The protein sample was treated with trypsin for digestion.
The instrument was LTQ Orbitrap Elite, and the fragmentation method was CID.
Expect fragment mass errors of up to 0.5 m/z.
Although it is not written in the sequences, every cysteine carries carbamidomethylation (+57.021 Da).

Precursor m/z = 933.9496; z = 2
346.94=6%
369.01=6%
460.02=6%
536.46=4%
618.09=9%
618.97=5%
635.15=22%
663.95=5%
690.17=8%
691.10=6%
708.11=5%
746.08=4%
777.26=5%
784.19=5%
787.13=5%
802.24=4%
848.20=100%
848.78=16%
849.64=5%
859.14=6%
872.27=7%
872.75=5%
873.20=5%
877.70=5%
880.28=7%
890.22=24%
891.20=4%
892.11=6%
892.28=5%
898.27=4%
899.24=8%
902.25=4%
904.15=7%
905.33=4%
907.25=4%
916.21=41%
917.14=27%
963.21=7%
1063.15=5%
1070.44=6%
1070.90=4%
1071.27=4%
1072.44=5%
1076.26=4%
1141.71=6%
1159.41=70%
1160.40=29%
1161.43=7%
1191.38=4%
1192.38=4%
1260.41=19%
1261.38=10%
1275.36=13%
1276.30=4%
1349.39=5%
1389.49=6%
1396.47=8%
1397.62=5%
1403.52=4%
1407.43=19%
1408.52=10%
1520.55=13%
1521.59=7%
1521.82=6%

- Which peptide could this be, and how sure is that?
  1. WCIFTPVADTDETALK: 0.99

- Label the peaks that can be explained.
  - y8, 892.28
- y9, 963.21
- y11, 1159.41
- y12, 1260.41
- y13, 1407.43
- y14, 1520.55
- b2, 346.94
- b3, 460.02
- b5, 708.11
- b7, 904.15
- b10, 1191.38
- y13-H2O, 1389.49
- b5-H2O, 690.17
- b6-H2O, 787.13
- b7 isotope, 905.33
- y11 isotope, 1160.40
- y12 isotope, 1261.38
- y13 isotope, 1408.52
- y14 isotope, 1521.59

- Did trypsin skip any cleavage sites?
  No missed sites.

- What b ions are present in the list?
  b2, b3, b5, b7 and b10.

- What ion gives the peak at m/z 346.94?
  Peak at m/z 346.94, assigned b2: the first 2 residues (WC), charge 1+.

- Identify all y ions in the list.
  y8, y9, y11, y12, y13 and y14.